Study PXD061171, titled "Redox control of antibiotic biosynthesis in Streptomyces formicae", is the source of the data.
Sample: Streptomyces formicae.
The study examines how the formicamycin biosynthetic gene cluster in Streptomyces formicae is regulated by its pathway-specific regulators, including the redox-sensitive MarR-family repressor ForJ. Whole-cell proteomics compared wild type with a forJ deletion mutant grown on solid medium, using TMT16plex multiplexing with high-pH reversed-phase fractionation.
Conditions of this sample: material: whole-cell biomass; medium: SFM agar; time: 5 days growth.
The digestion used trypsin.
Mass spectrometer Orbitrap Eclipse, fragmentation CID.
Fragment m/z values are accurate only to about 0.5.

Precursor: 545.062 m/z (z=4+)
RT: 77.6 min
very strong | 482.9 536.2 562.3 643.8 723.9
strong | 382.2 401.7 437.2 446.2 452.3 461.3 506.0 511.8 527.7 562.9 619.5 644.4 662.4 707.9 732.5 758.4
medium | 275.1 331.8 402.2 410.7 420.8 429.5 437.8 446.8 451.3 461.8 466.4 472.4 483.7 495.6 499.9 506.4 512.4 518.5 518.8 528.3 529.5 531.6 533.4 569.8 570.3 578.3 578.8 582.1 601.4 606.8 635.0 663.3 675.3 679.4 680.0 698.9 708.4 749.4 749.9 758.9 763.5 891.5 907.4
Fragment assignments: y1+ at 451.3, y5++ at 461.3, y7++ at 562.3, y8++ at 643.8, y9++ at 679.4, y10++ at 707.9, y11+++ at 506.0, b1+ at 452.3, b3+ at 662.4, b4+ at 763.5, b6+ at 891.5, b6++ at 446.2, b7++ at 527.7, b8++ at 578.3, y4+ or y11++ at 758.4, b3+ 13C at 663.3
Leading candidate: (+304.21)-FPLTGAYTTYAVHK(+304.21) (prob. 0.99)
Molecular formula: C91[13C]14H159N19[15N]4O26
Theoretical neutral mass: 2176.2178 Da
Bond coverage: 9 of 13
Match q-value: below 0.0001
Protein match: Alkaline phosphatase (KY5_4199c, A0A291QCJ4)
Species: Streptomyces formicae
Observed mass: 2176.219 Da
Stretches of unproven order: P2-L3, Y10-H13